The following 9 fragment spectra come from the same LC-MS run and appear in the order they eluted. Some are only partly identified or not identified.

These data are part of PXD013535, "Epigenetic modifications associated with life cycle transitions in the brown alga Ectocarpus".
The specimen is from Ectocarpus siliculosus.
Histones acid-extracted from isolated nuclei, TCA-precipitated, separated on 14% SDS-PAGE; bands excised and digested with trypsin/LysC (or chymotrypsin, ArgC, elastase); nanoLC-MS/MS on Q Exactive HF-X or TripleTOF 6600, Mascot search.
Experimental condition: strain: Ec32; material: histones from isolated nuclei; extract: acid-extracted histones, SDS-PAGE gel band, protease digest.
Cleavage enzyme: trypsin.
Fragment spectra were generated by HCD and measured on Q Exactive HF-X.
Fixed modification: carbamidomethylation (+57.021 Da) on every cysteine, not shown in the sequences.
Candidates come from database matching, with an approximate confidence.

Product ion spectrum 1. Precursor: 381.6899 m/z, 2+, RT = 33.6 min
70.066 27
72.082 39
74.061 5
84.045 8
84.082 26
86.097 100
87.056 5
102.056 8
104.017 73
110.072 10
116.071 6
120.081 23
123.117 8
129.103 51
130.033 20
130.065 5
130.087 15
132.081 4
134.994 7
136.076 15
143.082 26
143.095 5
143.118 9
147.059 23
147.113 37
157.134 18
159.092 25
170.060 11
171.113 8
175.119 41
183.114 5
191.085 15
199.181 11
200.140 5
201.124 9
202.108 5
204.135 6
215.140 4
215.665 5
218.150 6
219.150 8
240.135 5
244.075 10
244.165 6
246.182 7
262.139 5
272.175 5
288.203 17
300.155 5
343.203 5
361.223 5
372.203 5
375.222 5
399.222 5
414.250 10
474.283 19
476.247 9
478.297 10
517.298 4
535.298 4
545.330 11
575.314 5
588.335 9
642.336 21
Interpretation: unknown

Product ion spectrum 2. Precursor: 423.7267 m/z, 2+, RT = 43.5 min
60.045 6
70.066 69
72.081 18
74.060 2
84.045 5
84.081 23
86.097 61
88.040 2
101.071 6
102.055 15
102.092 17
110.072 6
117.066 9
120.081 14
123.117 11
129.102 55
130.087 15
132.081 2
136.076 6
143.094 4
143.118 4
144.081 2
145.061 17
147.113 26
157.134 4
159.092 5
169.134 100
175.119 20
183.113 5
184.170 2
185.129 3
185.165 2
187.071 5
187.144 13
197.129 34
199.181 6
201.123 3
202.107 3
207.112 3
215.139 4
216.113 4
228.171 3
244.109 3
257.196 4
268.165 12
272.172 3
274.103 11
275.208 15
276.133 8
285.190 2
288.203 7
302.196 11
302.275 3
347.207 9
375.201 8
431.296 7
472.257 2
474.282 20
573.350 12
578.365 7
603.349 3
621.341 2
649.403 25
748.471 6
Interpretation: SGEVWLR [70%] / another sequence or form [30%]
Marked peaks: a_1 60.05, imm V 72.08, imm E-H2O 84.05, imm L/I 86.10, imm E 102.06, a_2 117.07, b_2 145.06, imm W 159.09, y_1 175.12, b_3 274.10, y_2 288.20, y_3 474.28, y_4 573.35

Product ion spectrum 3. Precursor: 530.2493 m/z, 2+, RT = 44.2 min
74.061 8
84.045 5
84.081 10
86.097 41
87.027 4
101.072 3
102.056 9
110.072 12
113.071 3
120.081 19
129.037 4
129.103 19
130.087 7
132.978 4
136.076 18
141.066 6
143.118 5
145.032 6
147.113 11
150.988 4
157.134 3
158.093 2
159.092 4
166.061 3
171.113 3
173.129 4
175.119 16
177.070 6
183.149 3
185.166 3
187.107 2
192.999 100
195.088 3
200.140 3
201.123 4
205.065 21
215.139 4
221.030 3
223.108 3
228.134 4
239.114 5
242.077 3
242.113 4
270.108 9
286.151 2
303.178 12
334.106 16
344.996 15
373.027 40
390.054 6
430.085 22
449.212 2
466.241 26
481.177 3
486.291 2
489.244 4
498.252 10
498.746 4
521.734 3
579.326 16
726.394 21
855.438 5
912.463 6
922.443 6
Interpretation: M[Oxidation]GEPGDGPKR [40%] / another sequence or form [60%]
Marked peaks: imm E-H2O 84.05, imm K-NH3 84.08, imm E 102.06, b_2-CH4SO 141.07, y_1-NH3 158.09, y_1 175.12, a_2 177.07, b_2 205.07, b_3-CH4SO 270.11, b_3 334.11, precursor-CH4SO^2 498.25, precursor-NH3^2 521.73, y_7 726.39, y_8 855.44, y_9 912.46

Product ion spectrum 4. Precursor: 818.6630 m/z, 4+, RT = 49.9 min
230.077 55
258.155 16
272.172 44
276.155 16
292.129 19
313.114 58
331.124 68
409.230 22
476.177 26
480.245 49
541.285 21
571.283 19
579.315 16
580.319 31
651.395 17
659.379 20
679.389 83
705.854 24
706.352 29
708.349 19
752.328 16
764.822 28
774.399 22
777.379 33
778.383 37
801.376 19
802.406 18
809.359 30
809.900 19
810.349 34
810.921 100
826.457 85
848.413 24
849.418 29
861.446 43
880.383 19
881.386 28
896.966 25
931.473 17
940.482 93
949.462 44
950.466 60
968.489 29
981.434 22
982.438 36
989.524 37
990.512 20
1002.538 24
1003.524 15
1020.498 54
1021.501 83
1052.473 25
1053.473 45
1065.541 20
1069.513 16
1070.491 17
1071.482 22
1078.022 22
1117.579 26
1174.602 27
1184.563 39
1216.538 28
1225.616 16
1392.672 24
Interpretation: unknown

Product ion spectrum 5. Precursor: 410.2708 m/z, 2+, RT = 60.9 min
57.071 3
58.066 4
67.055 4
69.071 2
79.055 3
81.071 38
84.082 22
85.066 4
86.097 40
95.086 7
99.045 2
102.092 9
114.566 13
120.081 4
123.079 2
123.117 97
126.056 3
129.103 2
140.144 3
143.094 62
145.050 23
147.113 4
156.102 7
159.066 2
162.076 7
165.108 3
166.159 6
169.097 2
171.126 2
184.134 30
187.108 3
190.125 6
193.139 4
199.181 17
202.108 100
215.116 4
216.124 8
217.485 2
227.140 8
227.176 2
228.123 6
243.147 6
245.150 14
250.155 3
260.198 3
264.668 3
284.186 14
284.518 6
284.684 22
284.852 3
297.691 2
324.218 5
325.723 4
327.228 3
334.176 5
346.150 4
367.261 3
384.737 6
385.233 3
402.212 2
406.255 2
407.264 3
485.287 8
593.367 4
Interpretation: unknown

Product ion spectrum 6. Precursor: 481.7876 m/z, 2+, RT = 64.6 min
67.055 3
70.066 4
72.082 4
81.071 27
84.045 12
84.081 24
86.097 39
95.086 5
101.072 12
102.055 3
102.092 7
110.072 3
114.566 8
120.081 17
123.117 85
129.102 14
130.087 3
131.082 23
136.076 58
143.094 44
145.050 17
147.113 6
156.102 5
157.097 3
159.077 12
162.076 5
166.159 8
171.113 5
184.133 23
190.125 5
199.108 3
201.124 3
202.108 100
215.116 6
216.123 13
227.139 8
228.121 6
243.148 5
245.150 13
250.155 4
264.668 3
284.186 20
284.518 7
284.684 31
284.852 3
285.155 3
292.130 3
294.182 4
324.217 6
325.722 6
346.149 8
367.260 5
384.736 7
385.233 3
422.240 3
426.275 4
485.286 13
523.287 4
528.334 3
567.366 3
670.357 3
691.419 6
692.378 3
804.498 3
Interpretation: SALGNILFK [50%] / another sequence or form [50%]
Marked peaks: imm K-NH3 84.08, imm L/I 86.10, imm F 120.08, y_1-H2O 129.10, y_1-NH3 130.09, a_2 131.08, y_1 147.11, b_2 159.08, y_2 294.18, y_6 691.42, y_7 804.50

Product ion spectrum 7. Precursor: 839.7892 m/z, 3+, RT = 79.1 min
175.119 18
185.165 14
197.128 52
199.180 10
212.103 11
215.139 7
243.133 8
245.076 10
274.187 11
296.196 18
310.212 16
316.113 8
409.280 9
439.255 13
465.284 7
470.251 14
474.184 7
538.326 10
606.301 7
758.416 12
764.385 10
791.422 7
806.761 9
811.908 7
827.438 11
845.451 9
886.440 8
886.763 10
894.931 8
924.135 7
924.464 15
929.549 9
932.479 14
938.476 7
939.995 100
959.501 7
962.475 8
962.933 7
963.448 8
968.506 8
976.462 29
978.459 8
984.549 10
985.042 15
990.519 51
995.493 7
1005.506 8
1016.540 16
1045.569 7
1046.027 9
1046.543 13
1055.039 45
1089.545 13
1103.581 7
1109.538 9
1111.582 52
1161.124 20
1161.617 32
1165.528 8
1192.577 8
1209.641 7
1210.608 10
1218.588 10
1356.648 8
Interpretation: VPVLETPQGSIFESNAIARYVAR [90%]
Formula: C113H181N31O34
Precursor error: +2.8 ppm
Intensity explained: 52%
Bond coverage: 8 of 22
Source protein: Eukaryotic elongation factor-1 B gamma (EEF1Bgamma, D7G6C4)
Marked peaks: y_1 175.12, b_2 197.13, internal LE-CO 215.14, internal LE 243.13, b_3 296.20, internal PVL 310.21, b_4 409.28, internal PVLE 439.26, b_5 538.33, y_22^3 806.76, y_15^2 827.44, y_17^2 940.00, y_18^2 990.52, y_19-H2O^2 1046.03, y_19^2 1055.04, y_20^2 1111.58, y_21^2 1161.12, y_21^2+i 1161.62, y_22^2 1209.64

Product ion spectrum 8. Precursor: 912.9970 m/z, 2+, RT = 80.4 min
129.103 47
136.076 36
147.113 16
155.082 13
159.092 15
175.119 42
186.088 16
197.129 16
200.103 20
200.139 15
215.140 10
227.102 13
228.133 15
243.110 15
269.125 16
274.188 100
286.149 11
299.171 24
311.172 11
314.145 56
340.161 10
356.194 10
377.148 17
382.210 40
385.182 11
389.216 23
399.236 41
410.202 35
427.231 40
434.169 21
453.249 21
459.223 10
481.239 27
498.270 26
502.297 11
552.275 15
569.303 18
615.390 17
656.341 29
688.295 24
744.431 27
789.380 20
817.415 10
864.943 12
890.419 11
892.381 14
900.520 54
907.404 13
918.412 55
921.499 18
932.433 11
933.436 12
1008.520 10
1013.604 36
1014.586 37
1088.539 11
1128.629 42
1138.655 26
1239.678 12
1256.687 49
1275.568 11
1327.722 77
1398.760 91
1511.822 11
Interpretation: ANGIAAM[Oxidation]KAIFYRLNR [55%] / another sequence or form [45%]
Marked peaks: imm Y 136.08, y_1 175.12, b_2 186.09, b_3 243.11, b_4 356.19, a_5 399.24, b_5-NH3 410.20, b_5 427.23, b_6-NH3 481.24, b_6 498.27, y_10 1327.72, y_11 1398.76

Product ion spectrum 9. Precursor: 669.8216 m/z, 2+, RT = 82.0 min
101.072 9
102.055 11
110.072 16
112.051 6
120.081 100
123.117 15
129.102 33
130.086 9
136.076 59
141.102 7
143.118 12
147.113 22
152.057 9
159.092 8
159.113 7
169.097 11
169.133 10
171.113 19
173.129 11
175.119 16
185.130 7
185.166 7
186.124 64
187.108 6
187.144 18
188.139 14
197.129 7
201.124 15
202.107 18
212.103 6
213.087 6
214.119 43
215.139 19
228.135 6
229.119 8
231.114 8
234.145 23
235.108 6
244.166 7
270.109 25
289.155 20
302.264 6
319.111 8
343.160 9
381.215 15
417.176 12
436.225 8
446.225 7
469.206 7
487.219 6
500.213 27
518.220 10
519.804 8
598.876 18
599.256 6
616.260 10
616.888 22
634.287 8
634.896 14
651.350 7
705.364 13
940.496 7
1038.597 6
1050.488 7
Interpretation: not identified